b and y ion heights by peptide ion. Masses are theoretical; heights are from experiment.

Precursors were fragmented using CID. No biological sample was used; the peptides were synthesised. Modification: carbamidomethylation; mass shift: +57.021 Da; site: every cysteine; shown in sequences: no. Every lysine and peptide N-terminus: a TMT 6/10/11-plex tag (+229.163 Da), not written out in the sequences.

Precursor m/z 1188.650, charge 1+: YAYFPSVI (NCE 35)
> 393.234 <9> <b1>
> 415.255 <1> <y4>
> 464.271 <21> <b2>
> 562.324 <1> <y5>
> 627.334 <53> <b3>
> 774.402 <100> <b4>
> 871.455 <3> <b5>
> 958.487 <14> <b6>
> 1057.556 <71> <b7>

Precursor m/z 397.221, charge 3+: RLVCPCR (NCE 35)
> 175.119 <23> <y1>
> 193.639 <18> <b1++>
> 216.605 <6> <y3++>
> 250.181 <7> <b2++>
> 296.620 <9> <y4++>
> 299.716 <11> <b3++>
> 335.150 <13> <y2>
> 346.154 <7> <y5++>
> 379.731 <66> <b4++>
> 386.271 <12> <b1>
> 428.257 <13> <b5++>
> 432.202 <100> <y3>
> 499.355 <5> <b2>
> 508.273 <70> <b6++>
> 592.233 <30> <y4>
> 598.424 <5> <b3>
> 691.301 <6> <y5>
> 804.385 <3> <y6>

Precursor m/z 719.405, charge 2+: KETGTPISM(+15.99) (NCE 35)
> 253.085 <9> <y2>
> 437.774 <2> <b4++>
> 463.222 <26> <y4>
> 488.297 <14> <b5++>
> 536.824 <5> <b6++>
> 564.270 <2> <y5>
> 587.428 <12> <b1>
> 593.366 <97> <b7++>
> 621.291 <3> <y6>
> 636.882 <100> <b8++>
> 817.518 <6> <b3>
> 851.382 <2> <y8>
> 874.540 <4> <b4>
> 975.588 <47> <b5>
> 1185.724 <14> <b7>
> 1272.756 <5> <b8>

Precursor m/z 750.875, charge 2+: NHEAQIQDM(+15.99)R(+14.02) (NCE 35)
> 336.170 <22> <y2>
> 344.213 <4> <b1>
> 405.209 <4> <b5++>
> 451.197 <1> <y3>
> 481.272 <2> <b2>
> 525.780 <3> <b7++>
> 579.255 <7> <y4>
> 583.294 <3> <b8++>
> 610.315 <14> <b3>
> 656.811 <4> <b9++>
> 681.352 <8> <b4>
> 692.340 <4> <y5>
> 809.410 <11> <b5>
> 820.398 <7> <y6>
> 891.435 <11> <y7>
> 922.494 <14> <b6>
> 1020.478 <6> <y8>
> 1050.553 <5> <b7>
> 1157.537 <3> <y9>
> 1165.580 <100> <b8>
> 1312.615 <2> <b9>

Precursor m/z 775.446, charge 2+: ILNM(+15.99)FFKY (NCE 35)
> 343.254 <41> <b1>
> 456.338 <34> <b2>
> 490.759 <3> <y5++>
> 539.339 <16> <y2>
> 547.781 <2> <y6++>
> 570.381 <23> <b3>
> 604.323 <8> <y7++>
> 684.909 <100> <b7++>
> 686.407 <43> <y3>
> 717.417 <11> <b4>
> 833.476 <19> <y4>
> 864.485 <9> <b5>
> 980.511 <11> <y5>
> 1011.553 <9> <b6>
> 1094.554 <23> <y6>
> 1207.638 <31> <y7>

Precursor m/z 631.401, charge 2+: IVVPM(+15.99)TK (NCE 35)
> 343.254 <35> <b1>
> 361.209 <2> <y4++>
> 376.276 <10> <y1>
> 442.323 <54> <b2>
> 460.278 <10> <y6++>
> 477.323 <6> <y2>
> 541.391 <100> <b3>
> 624.359 <3> <y3>
> 721.412 <66> <y4>
> 785.479 <1> <b5>
> 820.480 <15> <y5>
> 886.527 <2> <b6>
> 919.548 <28> <y6>

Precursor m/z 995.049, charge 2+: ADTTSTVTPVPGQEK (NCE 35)
> 301.207 <1> <b1>
> 376.276 <6> <y1>
> 416.234 <13> <b2>
> 505.318 <4> <y2>
> 517.282 <4> <b3>
> 618.330 <5> <b4>
> 633.377 <3> <y3>
> 690.398 <2> <y4>
> 705.362 <7> <b5>
> 787.451 <100> <y5>
> 806.409 <17> <b6>
> 886.520 <3> <y6>
> 905.478 <35> <b7>
> 983.572 <34> <y7>
> 1006.525 <26> <b8>
> 1084.620 <43> <y8>
> 1103.578 <2> <b9>
> 1183.688 <10> <y9>
> 1202.647 <46> <b10>
> 1284.736 <6> <y10>
> 1371.768 <7> <y11>
> 1472.816 <4> <y12>
> 1484.779 <3> <b13>
> 1573.864 <10> <y13>
> 1613.822 <6> <b14>
> 1688.890 <2> <y14>